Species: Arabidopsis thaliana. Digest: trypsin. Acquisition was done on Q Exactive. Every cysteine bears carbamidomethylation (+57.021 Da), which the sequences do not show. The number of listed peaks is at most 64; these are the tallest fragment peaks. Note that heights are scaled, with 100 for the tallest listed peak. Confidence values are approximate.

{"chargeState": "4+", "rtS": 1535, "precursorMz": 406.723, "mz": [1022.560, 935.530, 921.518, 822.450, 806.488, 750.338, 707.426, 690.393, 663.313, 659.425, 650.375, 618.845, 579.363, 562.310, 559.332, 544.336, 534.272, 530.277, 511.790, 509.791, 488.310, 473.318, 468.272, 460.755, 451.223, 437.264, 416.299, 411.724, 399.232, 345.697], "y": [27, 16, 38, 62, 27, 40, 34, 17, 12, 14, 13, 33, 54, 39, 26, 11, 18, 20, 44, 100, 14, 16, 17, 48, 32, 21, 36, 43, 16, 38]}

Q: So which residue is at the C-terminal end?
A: It is arginine (R).

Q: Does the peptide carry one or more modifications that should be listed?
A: No modifications to list.

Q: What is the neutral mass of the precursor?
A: 1622.863 Da. Working: subtract the proton mass 1.00728 from the m/z, then multiply by 4.

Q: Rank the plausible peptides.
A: SDGKLTSLDQYIKR
Estimated confidence: confident, 99%

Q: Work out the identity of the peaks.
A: 822.450 = y6+, 579.363 = y4+, 511.790 = y8++, 411.724 = y6++, 562.310 = y9++, 345.697 = y5-NH3++, 416.299 = y3+, 707.426 = y5+, 618.845 = y10++, 1022.560 = y8+, 468.272 = y7++, 690.393 = y5-NH3+, 935.530 = y7+